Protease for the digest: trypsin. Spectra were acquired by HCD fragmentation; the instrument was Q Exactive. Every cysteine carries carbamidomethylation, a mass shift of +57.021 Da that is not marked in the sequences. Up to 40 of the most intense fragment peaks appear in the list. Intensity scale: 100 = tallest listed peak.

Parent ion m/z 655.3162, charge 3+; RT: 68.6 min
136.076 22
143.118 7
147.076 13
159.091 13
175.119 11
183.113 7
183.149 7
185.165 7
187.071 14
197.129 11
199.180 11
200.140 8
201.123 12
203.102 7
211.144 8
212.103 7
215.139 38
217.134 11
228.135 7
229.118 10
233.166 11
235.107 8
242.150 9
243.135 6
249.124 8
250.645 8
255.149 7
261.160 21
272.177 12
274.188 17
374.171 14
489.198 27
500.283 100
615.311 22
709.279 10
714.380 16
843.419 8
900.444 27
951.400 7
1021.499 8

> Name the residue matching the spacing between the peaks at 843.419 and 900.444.
The observed gap, 57.025, agrees with the residue mass of glycine (G), 57.021.

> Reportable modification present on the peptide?
No reportable modification.

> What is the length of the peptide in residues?
Its length is 17 residues.

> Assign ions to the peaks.
y(1) +R	175.119
y(2) +V	274.188
y(4) +PE	500.283
y(4)²⁺	250.645
y(5) +D	615.311
y(6) +V	714.380
y(7) +E	843.419
y(8) +G	900.444
b(2) +EI	243.135
b(8)	951.400
a(2)	215.139
internal IP-CO	183.149
internal GE	187.071
internal EV-CO	201.123
internal IP	211.144
internal GLG	228.135
internal EV	229.118
internal PFE	374.171
internal PFED	489.198
internal PFEDYG	709.279
immonium Y	136.076

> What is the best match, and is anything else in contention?
EIPFEDYGLGEVDPEVR
ID confidence: 0.99
Runners-up: n/a